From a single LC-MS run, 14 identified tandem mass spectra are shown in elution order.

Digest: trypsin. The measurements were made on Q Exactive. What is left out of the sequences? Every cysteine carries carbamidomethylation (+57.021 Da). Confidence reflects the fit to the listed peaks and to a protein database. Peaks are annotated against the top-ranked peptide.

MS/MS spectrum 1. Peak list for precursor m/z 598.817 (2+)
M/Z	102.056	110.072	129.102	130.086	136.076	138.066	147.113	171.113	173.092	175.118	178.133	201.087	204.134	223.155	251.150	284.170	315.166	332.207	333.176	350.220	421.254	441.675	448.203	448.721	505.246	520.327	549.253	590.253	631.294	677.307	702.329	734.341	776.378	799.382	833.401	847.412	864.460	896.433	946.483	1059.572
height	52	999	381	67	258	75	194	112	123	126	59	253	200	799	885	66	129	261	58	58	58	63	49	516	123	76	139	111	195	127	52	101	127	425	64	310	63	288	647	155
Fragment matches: 147.113 y(1) +K, 204.134 y(2) +G, 333.176 y(3) +E, 448.203 y(4) +D, 549.253 y(5) +T, 677.307 y(6) +Q, 776.378 y(7) +V, 847.412 y(8) +A, 946.483 y(9) +V, 1059.572 y(10) +L, 251.150 b(2) +HL, 350.220 b(3) +V, 421.254 b(4) +A, 520.327 b(5) +V, 864.460 b(8) +QTD, 129.102 y(1)-H2O, 130.086 y(1)-NH3, 315.166 y(3)-H2O, 332.207 b(3)-H2O, 223.155 a(2), 171.113 int. VA, 102.056 immonium E, 110.072 immonium H
Sequence: HLVAVQTDEGK
Probability correct: 99%
Modified residues: none | Theoretical neutral mass: 1195.6197 Da

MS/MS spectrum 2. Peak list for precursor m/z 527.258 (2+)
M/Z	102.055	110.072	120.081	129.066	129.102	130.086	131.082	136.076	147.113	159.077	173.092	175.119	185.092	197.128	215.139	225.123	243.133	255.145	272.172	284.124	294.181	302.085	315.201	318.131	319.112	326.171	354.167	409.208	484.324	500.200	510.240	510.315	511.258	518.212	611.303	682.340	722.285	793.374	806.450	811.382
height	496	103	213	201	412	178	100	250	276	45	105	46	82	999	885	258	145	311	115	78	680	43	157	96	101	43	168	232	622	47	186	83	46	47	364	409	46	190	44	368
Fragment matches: 147.113 y(1) +K, 294.181 y(2) +F, 409.208 y(3) +D, 611.303 y(5) +TT, 682.340 y(6) +A, 811.382 y(7) +E, 243.133 b(2) +EI, 129.102 y(1)-H2O, 130.086 y(1)-NH3, 793.374 y(7)-H2O, 225.123 b(2)-H2O, 354.167 b(3)-H2O, 102.055 a(1), 215.139 a(2), 173.092 int. AT, 318.131 int. TTD, 120.081 immonium F
Sequence: EIEATTDFK
Probability correct: 99%
Modified residues: none | Theoretical neutral mass: 1052.5026 Da

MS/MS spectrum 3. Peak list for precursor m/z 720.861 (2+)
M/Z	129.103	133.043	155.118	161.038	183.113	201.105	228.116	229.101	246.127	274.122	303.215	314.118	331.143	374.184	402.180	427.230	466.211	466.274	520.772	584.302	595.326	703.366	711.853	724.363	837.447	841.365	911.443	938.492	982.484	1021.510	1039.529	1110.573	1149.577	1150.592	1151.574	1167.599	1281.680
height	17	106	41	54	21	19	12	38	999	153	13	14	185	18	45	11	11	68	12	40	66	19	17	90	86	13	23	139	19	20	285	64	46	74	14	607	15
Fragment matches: 303.215 y(2) +RK, 466.274 y(3) +Y, 595.326 y(4) +E, 724.363 y(5) +E, 837.447 y(6) +L, 938.492 y(7) +T, 1039.529 y(8) +T, 1110.573 y(9) +A, 1167.599 y(10) +G, 584.302 y(10)^2, 274.122 b(2) +CI, 331.143 b(3) +G, 402.180 b(4) +A, 129.103 y(1)-H2O, 1149.577 y(10)-H2O, 133.043 a(1), 246.127 a(2), 374.184 a(4), 711.853 precursor-H2O^2
Sequence: CIGATTLEEYRK
Probability correct: 99%
Modified residues: only the fixed ones | Theoretical neutral mass: 1439.7079 Da

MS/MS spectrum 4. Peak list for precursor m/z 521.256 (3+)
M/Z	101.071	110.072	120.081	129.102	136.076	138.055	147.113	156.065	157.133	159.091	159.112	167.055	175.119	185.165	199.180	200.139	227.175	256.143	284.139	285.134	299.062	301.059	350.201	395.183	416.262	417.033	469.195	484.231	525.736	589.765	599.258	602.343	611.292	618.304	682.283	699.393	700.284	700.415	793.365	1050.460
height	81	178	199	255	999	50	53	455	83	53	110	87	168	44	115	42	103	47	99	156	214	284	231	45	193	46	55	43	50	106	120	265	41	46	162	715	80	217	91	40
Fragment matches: 175.119 y(1) +R, 416.262 y(3) +IQ, 602.343 y(4) +W, 699.393 y(5) +P, 350.201 y(5)^2, 285.134 b(2) +HF, 484.231 b(4) +QA, 599.258 b(5) +D, 395.183 b(3)-H2O, 256.143 int. PW-CO, 284.139 int. PW, 101.071 immonium Q, 110.072 immonium H, 120.081 immonium F, 136.076 immonium Y, 159.091 immonium W
Sequence: HFQADTYPWIQR
Probability correct: 99%
Modified residues: none | Theoretical neutral mass: 1560.7474 Da

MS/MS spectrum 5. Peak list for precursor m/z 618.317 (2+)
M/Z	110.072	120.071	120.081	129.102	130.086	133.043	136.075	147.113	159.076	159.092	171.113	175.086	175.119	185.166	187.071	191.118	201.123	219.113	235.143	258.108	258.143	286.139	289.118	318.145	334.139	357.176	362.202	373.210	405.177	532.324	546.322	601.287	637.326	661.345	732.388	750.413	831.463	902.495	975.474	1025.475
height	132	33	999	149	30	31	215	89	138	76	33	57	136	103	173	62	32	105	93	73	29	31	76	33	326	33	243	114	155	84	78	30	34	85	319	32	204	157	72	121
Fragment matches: 147.113 y(1) +K, 362.202 y(3) +SQ, 546.322 y(5) +AI, 661.345 y(6) +D, 732.388 y(7) +A, 831.463 y(8) +V, 902.495 y(9) +A, 187.071 b(2) +DA, 334.139 b(3) +F, 405.177 b(4) +A, 129.102 y(1)-H2O, 130.086 y(1)-NH3, 258.143 y(2)-NH3, 159.076 a(2), 171.113 int. AV, 191.118 int. AF-CO, 201.123 int. IS, 219.113 int. AF, 258.108 int. ADA, 286.139 int. VAD, 357.176 int. AVAD, 120.081 immonium F
Sequence: DAFAVADAISQK
Probability correct: 99%
Modified residues: none | Theoretical neutral mass: 1234.6194 Da

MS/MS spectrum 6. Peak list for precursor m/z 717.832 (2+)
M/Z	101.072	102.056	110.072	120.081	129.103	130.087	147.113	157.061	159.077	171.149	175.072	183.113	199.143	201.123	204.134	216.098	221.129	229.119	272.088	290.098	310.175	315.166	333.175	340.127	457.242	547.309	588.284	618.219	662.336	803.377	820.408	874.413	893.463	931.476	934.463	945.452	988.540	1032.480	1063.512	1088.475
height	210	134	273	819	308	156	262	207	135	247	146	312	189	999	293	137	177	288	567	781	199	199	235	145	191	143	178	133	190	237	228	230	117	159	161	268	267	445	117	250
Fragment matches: 147.113 y(1) +K, 310.175 y(2) +Y, 457.242 y(3) +F, 588.284 y(4) +M, 803.377 y(6) +SQ, 874.413 y(7) +A, 945.452 y(8) +A, 1032.480 y(9) +S, 175.072 b(2) +SS, 290.098 b(3) +D, 129.103 y(1)-H2O, 130.087 y(1)-NH3, 157.061 b(2)-H2O, 272.088 b(3)-H2O, 159.077 int. SA, 183.113 int. LS-H2O, 201.123 int. LS, 216.098 int. SQ, 101.072 immonium Q, 120.081 immonium F
Sequence: SSDLSAASQMFYK
Probability correct: 99%
Modified residues: none | Theoretical neutral mass: 1433.6497 Da
Probable co-eluting peptide: EVFLSDHYDVQSADTIEGK [z=3] - 204.134 y(2), 229.119 b(2), 333.175 y(3), 547.309 y(5), 662.336 y(6), 820.408 y(8)

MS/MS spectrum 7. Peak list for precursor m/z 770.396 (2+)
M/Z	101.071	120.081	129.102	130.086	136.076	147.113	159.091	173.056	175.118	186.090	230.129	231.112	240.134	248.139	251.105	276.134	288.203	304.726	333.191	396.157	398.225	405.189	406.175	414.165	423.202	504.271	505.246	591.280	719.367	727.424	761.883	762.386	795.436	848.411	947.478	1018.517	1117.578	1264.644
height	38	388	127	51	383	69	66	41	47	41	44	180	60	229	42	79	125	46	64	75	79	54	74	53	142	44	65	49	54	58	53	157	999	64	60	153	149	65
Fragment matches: 147.113 y(1) +K, 333.191 y(2) +W, 591.280 y(4) +EE, 719.367 y(5) +K, 848.411 y(6) +E, 947.478 y(7) +V, 1018.517 y(8) +A, 1117.578 y(9) +V, 1264.644 y(10) +F, 276.134 b(2) +QF, 423.202 b(3) +F, 129.102 y(1)-H2O, 130.086 y(1)-NH3, 405.189 b(3)-H2O, 406.175 b(3)-NH3, 505.246 b(4)-NH3, 101.071 a(1), 248.139 a(2), 761.883 precursor-NH3^2, 120.081 immonium F, 159.091 immonium W
Sequence: QFFVAVEKEEWK
Probability correct: 99%
Modified residues: none | Theoretical neutral mass: 1538.7769 Da

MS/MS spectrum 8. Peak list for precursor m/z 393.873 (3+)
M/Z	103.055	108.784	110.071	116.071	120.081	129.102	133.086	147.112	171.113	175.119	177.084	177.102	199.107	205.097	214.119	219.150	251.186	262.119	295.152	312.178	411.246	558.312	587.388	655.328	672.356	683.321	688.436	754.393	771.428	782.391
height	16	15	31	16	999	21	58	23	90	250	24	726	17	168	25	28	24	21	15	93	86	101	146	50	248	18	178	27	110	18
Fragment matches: 175.119 y(1) +R, 312.178 y(2) +H, 411.246 y(3) +V, 558.312 y(4) +F, 672.356 y(5) +N, 771.428 y(6) +V, 205.097 b(2) +GF, 262.119 b(3) +G, 295.152 y(2)-NH3, 655.328 y(5)-NH3, 754.393 y(6)-NH3, 177.102 a(2), 214.119 int. VN, 110.071 immonium H, 120.081 immonium F
Sequence: GFGFVNFVHR
Probability correct: 99%
Modified residues: none | Theoretical neutral mass: 1178.5985 Da

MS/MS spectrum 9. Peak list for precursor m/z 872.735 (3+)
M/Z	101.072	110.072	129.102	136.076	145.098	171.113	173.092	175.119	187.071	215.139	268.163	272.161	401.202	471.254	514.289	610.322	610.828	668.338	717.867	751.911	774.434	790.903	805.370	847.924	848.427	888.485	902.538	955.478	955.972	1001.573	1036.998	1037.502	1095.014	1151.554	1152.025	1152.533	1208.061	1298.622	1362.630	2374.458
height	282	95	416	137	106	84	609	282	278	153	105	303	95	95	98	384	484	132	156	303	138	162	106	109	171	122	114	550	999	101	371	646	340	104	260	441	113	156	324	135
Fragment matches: 175.119 y(1) +R, 774.434 y(6), 610.322 y(10)^2, 790.903 y(13)^2 +FVD, 847.924 y(14)^2 +N, 955.478 y(16)^2 +SQ, 1036.998 y(17)^2 +Y, 187.071 b(2) +GE, 101.072 immonium Q, 136.076 immonium Y, 610.828 y(10)^2 13C, 848.427 y(14)^2 13C, 955.972 y(16)^2 13C, 1037.502 y(17)^2 13C
Sequence: GEQNDYSQNFVDTGMRPQNFIR
Probability correct: 90%
Modified residues: none | Theoretical neutral mass: 2615.1823 Da

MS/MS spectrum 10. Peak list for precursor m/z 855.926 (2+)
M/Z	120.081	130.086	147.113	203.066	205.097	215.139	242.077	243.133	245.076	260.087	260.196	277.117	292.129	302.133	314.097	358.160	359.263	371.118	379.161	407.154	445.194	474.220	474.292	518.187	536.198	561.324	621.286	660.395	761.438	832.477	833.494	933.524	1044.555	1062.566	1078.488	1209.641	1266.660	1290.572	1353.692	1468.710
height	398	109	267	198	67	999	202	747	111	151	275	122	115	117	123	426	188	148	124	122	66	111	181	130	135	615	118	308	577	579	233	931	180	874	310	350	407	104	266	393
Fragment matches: 147.113 y(1) +K, 260.196 y(2) +L, 359.263 y(3) +V, 474.292 y(4) +D, 561.324 y(5) +S, 660.395 y(6) +V, 761.438 y(7) +T, 832.477 y(8) +A, 933.524 y(9) +T, 1062.566 y(10) +E, 1209.641 y(11) +F, 1266.660 y(12) +G, 1353.692 y(13) +S, 1468.710 y(14) +D, 243.133 b(2) +LE, 358.160 b(3) +D, 445.194 b(4) +S, 130.086 y(1)-NH3, 1044.555 y(10)-H2O, 215.139 a(2), 203.066 int. DS, 205.097 int. GF, 242.077 int. DSG-H2O, 245.076 int. ED, 260.087 int. DSG, 277.117 int. FE, 292.129 int. SGF, 302.133 int. ETA, 407.154 int. DSGF, 120.081 immonium F
Sequence: LEDSGFETATVSDVLK
Probability correct: 99%
Modified residues: none | Theoretical neutral mass: 1709.8360 Da

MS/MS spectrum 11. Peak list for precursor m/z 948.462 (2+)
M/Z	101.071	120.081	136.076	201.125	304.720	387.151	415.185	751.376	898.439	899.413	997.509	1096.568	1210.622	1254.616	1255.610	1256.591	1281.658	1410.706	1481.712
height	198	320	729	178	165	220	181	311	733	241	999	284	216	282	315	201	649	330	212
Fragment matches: 751.376 y(7), 898.439 y(8) +F, 997.509 y(9) +V, 1096.568 y(10) +V, 1210.622 y(11) +N, 1281.658 y(12) +A, 1410.706 y(13) +E, 415.185 b(4), 899.413 b(9), 201.125 a(2), 387.151 int. EDAA, 120.081 immonium F
Sequence: VEDAAEANVVFSSLMGTR
Probability correct: 90%
Modified residues: none | Theoretical neutral mass: 1894.9095 Da

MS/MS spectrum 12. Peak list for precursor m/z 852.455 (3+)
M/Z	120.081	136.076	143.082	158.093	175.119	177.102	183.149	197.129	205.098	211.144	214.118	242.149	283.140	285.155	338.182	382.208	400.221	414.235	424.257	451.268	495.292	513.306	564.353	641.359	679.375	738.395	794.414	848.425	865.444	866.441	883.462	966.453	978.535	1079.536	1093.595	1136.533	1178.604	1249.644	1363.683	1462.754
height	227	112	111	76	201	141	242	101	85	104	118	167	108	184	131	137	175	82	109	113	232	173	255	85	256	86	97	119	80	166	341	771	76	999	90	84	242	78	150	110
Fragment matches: 175.119 y(1) +R, 338.182 y(2) +Y, 451.268 y(3) +I, 564.353 y(4) +I, 679.375 y(5) +D, 794.414 y(6) +D, 966.453 y(8) +DG, 1079.536 y(9) +I, 1178.604 y(10) +V, 1249.644 y(11) +A, 1363.683 y(12) +N, 1462.754 y(13) +V, 143.082 b(2) +AA, 242.149 b(3) +V, 400.221 b(5) +SA, 513.306 b(6) +L, 641.359 b(7) +Q, 883.462 b(9) +NQ, 1093.595 b(11) +PI, 158.093 y(1)-NH3, 382.208 b(5)-H2O, 495.292 b(6)-H2O, 865.444 b(9)-H2O, 866.441 b(9)-NH3, 183.149 int. PI-CO, 211.144 int. PI, 214.118 int. VN, 285.155 int. VNA, 424.257 int. PIVN, 136.076 immonium Y
Sequence: AAVSALQNQPIVNAVIDGDDIIYR
Probability correct: 99%
Modified residues: none | Theoretical neutral mass: 2554.3391 Da

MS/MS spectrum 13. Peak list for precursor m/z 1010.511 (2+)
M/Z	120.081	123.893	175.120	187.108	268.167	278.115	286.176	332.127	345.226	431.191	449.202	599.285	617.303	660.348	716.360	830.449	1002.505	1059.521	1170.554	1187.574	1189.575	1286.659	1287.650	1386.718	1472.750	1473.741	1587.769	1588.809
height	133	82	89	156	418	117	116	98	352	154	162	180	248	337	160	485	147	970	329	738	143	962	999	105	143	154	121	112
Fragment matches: 175.120 y(1) +R, 345.226 y(3) +GL, 660.348 y(5) +WE, 830.449 y(7) +AV, 1002.505 y(9) +GD, 1059.521 y(10) +G, 1187.574 y(11) +Q, 1286.659 y(12) +V, 1472.750 y(14) +SV, 1587.769 y(15) +D, 187.108 b(2) +VS, 286.176 b(3) +V, 1170.554 y(11)-NH3, 268.167 b(3)-H2O, 617.303 b(6)-H2O, 716.360 b(7)-H2O, 449.202 int. SVFD, 120.081 immonium F, 1473.741 y(14) 13C
Sequence: VSVFDSVVQGGDAVWEGLR
Probability correct: 99%
Modified residues: none | Theoretical neutral mass: 2019.0062 Da

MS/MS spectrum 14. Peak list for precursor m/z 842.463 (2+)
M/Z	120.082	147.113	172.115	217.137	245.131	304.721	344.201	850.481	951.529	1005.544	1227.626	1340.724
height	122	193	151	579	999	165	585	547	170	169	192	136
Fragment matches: 147.113 y(1) +K, 850.481 y(8), 951.529 y(9) +T, 1227.626 y(11) +FE, 1340.724 y(12) +L, 245.131 b(2) +ML, 344.201 b(3) +V, 217.137 a(2), 120.082 immonium F
Sequence: MLVLFETPAGFALFK
Probability correct: 90%
Modified residues: none | Theoretical neutral mass: 1682.9106 Da